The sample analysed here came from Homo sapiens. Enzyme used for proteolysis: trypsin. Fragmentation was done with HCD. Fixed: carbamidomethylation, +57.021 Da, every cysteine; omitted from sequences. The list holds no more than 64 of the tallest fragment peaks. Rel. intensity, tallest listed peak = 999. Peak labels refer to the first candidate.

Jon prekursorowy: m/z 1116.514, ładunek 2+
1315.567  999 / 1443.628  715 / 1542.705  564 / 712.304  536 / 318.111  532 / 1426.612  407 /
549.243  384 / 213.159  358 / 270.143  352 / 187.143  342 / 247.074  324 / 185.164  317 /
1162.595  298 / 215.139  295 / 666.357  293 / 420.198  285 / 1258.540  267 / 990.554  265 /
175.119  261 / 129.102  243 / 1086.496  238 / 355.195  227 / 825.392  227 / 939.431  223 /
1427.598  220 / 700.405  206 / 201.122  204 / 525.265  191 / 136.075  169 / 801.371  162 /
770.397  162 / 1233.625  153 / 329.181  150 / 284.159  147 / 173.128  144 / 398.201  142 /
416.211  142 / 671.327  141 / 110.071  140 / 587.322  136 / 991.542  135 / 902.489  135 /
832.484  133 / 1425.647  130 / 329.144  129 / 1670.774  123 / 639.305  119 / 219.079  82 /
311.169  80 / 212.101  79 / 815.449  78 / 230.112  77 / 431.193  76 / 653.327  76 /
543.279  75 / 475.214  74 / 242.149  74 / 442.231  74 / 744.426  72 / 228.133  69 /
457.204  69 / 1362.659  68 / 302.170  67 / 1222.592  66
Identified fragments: y1 (175.119) | y3 (420.198) | y4 (549.243) | y5 (712.304) | y6 (825.392) | y7 (939.431) | y8 (1086.496) | y10 (1258.540) | y11 (1315.567) | y12 (1443.628) | y13 (1542.705) | y14 (1670.774) | b2 (215.139) | b3 (302.170) | y12-17 (1426.612) | b3-18 (284.159) | b4-18 (355.195) | b5-18 (442.231) | b6-18 (543.279) | b7-18 (671.327) | b8-18 (770.397) | a2 (187.143) | internal IS-28 (173.128) | internal IS (201.122) | internal TQ-18 (212.101) | internal QV (228.133) | internal TQ (230.112) | internal TQV-18 (311.169) | internal TQV (329.181) | internal STQV (416.211) | imm(Y) (136.075)
Best hit: TISASTQVQGGDFNLYENMR as its M+1 isotope
Confidence: likely, 80%
Could also be: TISASTQ[+0.9840]VQGGDFNLYENMR (unlikely, 5%)
Deamidation and a 13C precursor both add about 1 Da.
Protein match: Dihydropyrimidinase-related protein 5 (DPYSL5, Q9BPU6); Protein's organism: Homo sapiens